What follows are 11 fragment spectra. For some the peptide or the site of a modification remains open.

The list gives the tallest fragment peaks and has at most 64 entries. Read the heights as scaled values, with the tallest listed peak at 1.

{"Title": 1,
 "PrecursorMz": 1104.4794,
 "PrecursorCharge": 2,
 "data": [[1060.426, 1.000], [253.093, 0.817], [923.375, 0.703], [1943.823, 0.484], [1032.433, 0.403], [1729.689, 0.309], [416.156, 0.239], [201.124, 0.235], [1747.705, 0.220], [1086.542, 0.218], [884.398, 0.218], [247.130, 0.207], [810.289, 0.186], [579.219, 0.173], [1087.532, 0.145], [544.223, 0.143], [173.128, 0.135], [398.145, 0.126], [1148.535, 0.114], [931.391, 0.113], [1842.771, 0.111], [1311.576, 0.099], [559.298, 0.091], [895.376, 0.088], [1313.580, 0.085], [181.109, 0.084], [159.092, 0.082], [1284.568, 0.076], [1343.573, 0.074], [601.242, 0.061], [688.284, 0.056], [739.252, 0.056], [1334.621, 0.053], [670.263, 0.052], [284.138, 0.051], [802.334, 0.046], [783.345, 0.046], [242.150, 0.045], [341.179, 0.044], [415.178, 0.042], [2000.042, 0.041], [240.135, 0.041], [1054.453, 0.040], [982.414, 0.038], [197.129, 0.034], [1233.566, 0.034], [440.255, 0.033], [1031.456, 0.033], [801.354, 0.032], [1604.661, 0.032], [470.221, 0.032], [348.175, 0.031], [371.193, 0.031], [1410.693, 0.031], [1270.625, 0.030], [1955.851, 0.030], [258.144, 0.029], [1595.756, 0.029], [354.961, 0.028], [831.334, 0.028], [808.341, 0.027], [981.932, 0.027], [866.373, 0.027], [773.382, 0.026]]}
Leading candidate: HDYYC(+57.02)ALHPWMEGSLTVE
Probability correct: 0.99
Interpreted peaks:
- 159.092: imm(W)
- 173.128: SL-CO internal
- 201.124: SL internal
- 240.135: GSL-H2O internal
- 247.130: y2
- 253.093: b2
- 258.144: GSL internal
- 284.138: PW internal
- 348.175: y3
- 398.145: b3-H2O
- 415.178: PWM internal
- 416.156: b3
- 544.223: PWME internal
- 579.219: b4
- 601.242: PWMEG internal
- 739.252: b5
- 802.334: b12 2+
- 810.289: b6
- 895.376: a7
- 923.375: b7
- 1032.433: a8
- 1060.426: b8
- 1148.535: y10
- 1343.573: b10
- 1729.689: b14-H2O
- 1747.705: b14
- 1842.771: b15-H2O
- 1943.823: b16-H2O
- 1955.851: y16

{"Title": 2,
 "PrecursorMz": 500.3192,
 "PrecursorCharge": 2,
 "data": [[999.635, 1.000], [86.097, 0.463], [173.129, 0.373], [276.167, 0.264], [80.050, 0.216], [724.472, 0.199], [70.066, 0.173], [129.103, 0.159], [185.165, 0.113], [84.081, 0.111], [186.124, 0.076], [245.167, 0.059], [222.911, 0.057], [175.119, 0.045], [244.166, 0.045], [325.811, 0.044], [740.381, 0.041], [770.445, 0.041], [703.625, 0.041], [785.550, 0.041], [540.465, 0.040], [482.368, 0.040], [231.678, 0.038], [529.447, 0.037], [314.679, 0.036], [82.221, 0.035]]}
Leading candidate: IVIRLETR
Probability correct: 0.90
Interpreted peaks:
- 86.097: imm(L/I)
- 175.119: y1
- 185.165: a2
- 276.167: y2
- 724.472: b6
- 770.445: y6-NH3
- 999.635: p

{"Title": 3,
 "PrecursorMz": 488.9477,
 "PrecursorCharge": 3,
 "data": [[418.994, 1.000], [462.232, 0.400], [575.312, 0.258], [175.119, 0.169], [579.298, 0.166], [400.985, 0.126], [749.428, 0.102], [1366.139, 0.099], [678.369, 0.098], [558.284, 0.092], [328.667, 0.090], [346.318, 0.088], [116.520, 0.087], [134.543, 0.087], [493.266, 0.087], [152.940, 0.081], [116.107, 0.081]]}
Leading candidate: LRHGDVVLLTADR
Probability correct: 0.90
Interpreted peaks:
- 175.119: y1
- 462.232: y4
- 558.284: y5-NH3
- 575.312: y5
- 579.298: b5
- 678.369: b6

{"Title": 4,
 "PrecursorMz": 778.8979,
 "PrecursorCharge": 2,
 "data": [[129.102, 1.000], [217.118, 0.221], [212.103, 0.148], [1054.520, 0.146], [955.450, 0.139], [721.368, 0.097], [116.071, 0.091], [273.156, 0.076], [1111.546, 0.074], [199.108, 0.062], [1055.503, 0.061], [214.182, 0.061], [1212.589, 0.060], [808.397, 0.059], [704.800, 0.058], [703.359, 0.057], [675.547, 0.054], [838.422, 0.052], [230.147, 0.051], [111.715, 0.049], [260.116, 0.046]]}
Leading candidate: ATGAPHC(+57.02)LFVGTKTP
Probability correct: 0.90
Interpreted peaks:
- 116.071: y1
- 199.108: y2-H2O
- 212.103: b3-H2O
- 217.118: y2
- 721.368: b14 2+
- 955.450: b9
- 1054.520: b10
- 1111.546: b11
- 1212.589: b12

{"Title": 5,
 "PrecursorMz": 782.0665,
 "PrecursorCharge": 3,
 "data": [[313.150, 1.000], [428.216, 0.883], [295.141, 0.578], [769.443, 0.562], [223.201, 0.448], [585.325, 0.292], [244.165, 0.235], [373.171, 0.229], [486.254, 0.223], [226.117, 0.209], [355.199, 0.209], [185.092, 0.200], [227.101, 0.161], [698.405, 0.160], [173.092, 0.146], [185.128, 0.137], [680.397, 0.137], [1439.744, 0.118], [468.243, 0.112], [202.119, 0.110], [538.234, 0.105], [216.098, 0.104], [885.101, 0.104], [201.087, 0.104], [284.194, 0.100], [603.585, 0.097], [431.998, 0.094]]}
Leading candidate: TAAELVLALSSPTTASAASSSPSQP
Probability correct: 0.90
Interpreted peaks:
- 173.092: b2
- 185.092: SP internal
- 185.128: LA internal
- 201.087: AE internal
- 216.098: SQ internal
- 226.117: b3-H2O
- 227.101: y2-NH3
- 284.194: VLA internal
- 313.150: y3-H2O
- 373.171: b4
- 428.216: y4
- 468.243: b5-H2O
- 486.254: b5
- 585.325: b6
- 680.397: b7-H2O
- 698.405: b7
- 769.443: b8

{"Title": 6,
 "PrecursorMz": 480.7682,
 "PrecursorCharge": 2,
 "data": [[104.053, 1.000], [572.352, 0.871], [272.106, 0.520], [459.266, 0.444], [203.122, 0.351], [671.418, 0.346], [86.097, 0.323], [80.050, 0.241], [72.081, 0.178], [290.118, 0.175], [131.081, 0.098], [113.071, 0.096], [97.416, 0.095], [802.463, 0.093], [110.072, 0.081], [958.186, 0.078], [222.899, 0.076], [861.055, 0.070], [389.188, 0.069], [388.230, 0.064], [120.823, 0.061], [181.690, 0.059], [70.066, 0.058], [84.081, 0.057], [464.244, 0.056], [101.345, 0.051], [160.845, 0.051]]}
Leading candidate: ASMVLAVNR
Probability correct: 0.99
Interpreted peaks:
- 72.081: imm(V)
- 86.097: imm(L/I)
- 104.053: imm(M)
- 131.081: a2
- 272.106: b3-H2O
- 290.118: b3
- 388.230: y3
- 389.188: b4
- 459.266: y4
- 572.352: y5
- 671.418: y6
- 802.463: y7

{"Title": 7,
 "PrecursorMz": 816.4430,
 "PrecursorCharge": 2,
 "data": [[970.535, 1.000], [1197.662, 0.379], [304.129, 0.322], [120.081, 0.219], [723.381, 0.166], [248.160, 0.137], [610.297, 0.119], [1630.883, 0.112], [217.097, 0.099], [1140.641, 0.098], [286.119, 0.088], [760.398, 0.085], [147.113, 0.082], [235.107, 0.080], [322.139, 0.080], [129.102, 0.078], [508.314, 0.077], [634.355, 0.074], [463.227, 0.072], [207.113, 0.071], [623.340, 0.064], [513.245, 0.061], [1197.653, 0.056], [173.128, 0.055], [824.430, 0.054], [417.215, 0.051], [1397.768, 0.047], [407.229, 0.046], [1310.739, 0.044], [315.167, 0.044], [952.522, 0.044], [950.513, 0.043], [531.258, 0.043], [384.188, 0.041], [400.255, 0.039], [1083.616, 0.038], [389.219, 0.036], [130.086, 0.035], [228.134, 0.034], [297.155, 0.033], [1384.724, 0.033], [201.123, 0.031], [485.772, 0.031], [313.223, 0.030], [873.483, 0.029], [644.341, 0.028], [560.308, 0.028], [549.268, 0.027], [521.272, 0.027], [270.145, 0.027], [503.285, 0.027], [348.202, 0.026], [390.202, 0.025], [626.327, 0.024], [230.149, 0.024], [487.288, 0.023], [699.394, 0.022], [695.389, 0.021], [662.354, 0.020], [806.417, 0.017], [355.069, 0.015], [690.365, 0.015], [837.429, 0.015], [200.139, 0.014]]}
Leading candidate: FSSLGGIPLHDFITK
Probability correct: 0.99
Interpreted peaks:
- 120.081: imm(F)
- 129.102: y1-H2O
- 130.086: y1-NH3
- 147.113: y1
- 173.128: SL-CO internal
- 201.123: SL internal
- 207.113: a2
- 217.097: b2-H2O
- 228.134: LGG internal
- 230.149: y2-H2O
- 235.107: b2
- 248.160: y2
- 304.129: b3-H2O
- 315.167: SLGG internal
- 322.139: b3
- 348.202: PLH internal
- 417.215: b4-H2O
- 463.227: PLHD internal
- 485.772: y8 2+
- 508.314: y4
- 513.245: LHDF internal
- 521.272: a6
- 531.258: b6-H2O
- 549.268: b6
- 610.297: PLHDF internal
- 623.340: y5
- 634.355: a7
- 644.341: b7-H2O
- 662.354: b7
- 699.394: y13 2+
- 723.381: PLHDFI internal
- 760.398: y6
- 873.483: y7
- 952.522: y8-H2O
- 970.535: y8
- 1083.616: y9
- 1140.641: y10
- 1197.662: y11
- 1310.739: y12
- 1384.724: b13
- 1397.768: y13

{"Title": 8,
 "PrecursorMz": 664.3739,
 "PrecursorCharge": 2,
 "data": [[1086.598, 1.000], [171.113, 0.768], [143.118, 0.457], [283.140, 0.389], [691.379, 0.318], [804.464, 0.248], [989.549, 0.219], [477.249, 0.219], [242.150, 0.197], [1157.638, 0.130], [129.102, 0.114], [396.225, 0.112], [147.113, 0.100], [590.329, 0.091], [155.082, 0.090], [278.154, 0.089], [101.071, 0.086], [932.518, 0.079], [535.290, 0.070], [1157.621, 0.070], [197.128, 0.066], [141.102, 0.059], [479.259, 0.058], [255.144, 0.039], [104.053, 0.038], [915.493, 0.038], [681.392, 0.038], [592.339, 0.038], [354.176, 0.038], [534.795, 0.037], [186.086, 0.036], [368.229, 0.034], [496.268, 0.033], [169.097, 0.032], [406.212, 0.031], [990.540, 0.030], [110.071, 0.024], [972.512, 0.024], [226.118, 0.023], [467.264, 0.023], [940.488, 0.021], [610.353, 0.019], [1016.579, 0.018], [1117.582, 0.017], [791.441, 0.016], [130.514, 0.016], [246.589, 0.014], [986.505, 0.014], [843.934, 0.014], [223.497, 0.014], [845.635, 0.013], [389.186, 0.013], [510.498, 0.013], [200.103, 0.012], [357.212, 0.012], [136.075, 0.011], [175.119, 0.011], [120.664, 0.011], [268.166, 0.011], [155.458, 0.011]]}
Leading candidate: AVAPGQLTIAQMK
Probability correct: 0.99
Interpreted peaks:
- 101.071: imm(Q)
- 104.053: imm(M)
- 129.102: y1-H2O
- 141.102: AP-CO internal
- 143.118: a2
- 147.113: y1
- 155.082: PG internal
- 169.097: AP internal
- 171.113: b2
- 186.086: GQ internal
- 200.103: AQ internal
- 226.118: APG internal
- 242.150: b3
- 268.166: VAP internal
- 278.154: y2
- 283.140: PGQ internal
- 354.176: APGQ internal
- 368.229: a5
- 389.186: y3-NH3
- 396.225: b5
- 406.212: y3
- 477.249: y4
- 534.795: y10-H2O 2+
- 535.290: y10-NH3 2+
- 590.329: y5
- 610.353: PGQLTI internal
- 691.379: y6
- 804.464: y7
- 915.493: y8-NH3
- 932.518: y8
- 972.512: y9-NH3
- 989.549: y9
- 1086.598: y10
- 1157.638: y11

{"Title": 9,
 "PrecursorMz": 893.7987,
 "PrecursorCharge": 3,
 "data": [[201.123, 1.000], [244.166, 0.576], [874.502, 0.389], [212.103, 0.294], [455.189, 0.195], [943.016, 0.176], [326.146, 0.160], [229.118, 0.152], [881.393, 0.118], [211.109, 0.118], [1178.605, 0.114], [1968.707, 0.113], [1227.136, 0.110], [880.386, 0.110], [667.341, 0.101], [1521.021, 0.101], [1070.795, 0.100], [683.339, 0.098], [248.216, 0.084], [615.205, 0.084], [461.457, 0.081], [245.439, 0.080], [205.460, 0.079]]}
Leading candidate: EVPNNELVVIKDC(+57.02)GHTPYIEKPK
Probability correct: 0.60
Competing matches: another sequence or form (0.40)
Interpreted peaks:
- 201.123: a2
- 211.109: b2-H2O
- 212.103: PN internal
- 229.118: b2
- 244.166: y2
- 326.146: PNN internal
- 455.189: PNNE internal
- 667.341: b12-NH3 2+
- 874.502: y7

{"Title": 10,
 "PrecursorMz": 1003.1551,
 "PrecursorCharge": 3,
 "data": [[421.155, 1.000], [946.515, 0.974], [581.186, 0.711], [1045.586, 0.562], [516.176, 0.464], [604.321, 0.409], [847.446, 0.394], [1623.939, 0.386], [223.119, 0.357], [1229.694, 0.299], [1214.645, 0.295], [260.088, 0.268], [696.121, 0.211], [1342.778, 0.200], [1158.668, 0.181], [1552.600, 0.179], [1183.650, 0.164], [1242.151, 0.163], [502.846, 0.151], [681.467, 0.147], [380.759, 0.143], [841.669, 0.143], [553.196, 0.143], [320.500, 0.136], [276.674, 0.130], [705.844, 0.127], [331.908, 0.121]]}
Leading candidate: C(+57.02)PYC(+57.02)PGNESMTSPALLALVVKDGMLQR
Probability correct: 0.90
Interpreted peaks:
- 421.155: b3
- 581.186: b4
- 604.321: y5
- 847.446: y7
- 946.515: y8
- 1045.586: y9
- 1158.668: y10
- 1229.694: y11
- 1342.778: y12
- 1552.600: b14

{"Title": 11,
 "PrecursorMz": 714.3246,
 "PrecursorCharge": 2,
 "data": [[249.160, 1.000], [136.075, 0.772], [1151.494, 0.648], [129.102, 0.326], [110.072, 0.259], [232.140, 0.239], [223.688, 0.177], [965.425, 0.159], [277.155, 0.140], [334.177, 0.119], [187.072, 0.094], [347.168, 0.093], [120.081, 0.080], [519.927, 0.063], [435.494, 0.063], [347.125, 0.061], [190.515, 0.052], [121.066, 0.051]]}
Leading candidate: YIGEFEQVDDGR
Probability correct: 0.90
Interpreted peaks:
- 120.081: imm(F)
- 136.075: imm(Y)
- 187.072: GE internal
- 232.140: y2
- 249.160: a2
- 277.155: b2
- 334.177: b3
- 347.168: y3
- 965.425: y8
- 1151.494: y10

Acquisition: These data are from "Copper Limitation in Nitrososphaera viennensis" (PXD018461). Source species: Nitrososphaera viennensis EN76. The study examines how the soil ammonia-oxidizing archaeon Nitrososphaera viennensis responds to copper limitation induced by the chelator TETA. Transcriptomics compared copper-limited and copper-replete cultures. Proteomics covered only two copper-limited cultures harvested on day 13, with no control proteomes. Proteins were cut into peptides with trypsin. The data come from Q Exactive Plus. The software merged each recognised isotope cluster into one peak at charge 1.